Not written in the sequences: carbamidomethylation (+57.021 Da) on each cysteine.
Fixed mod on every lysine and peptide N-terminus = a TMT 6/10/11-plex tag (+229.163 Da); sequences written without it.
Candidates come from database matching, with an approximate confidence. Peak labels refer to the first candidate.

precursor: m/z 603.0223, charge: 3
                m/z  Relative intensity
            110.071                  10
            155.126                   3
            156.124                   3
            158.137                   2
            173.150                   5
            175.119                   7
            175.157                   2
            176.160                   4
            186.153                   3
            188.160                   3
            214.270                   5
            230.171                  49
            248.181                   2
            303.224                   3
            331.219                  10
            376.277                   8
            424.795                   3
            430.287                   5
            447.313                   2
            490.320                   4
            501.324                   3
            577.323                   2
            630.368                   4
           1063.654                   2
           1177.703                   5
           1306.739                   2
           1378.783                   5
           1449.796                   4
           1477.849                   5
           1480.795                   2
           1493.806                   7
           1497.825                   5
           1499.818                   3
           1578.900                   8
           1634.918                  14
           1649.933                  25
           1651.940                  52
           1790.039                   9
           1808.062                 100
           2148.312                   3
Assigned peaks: 230.171 is whole tag | 303.224 is a1 | 331.219 is b1 | 376.277 is y1 | 430.287 is b2 | 490.320 is y2 | 501.324 is b3 | 630.368 is b4 | 1063.654 is y5 | 1177.703 is y6 | 1306.739 is y7
Putative peptide: TVAENSEKNK
Estimated confidence: 0.90
Mods: only the fixed ones; Formula: C69[13C]12H138N17[15N]3O25; Theoretical neutral mass: 1806.0456 Da; Precursor mass error: -0.3 ppm; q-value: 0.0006; From protein: Rho GTPase-activating protein 21 (ARHGAP21, Q5T5U3); Protein positions: 1283-1292; Precursor neutral mass: 1806.045 Da

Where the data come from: Sample organism: Homo sapiens. Recorded for this sample: strain: iPSC line with NKX2-1 GFP and SFTPC tdTomato reporters; material: iPSC-derived alveolar epithelial type 2 cells; genotype: doxycycline-inducible KRAS G12D in AAVS1; extract: whole proteome; tmt mix: doxycycline vs vehicle. The digest was prepared with trypsin. The measurements were made on Q Exactive HF-X. Note that fragments of known charge are reported as if singly charged.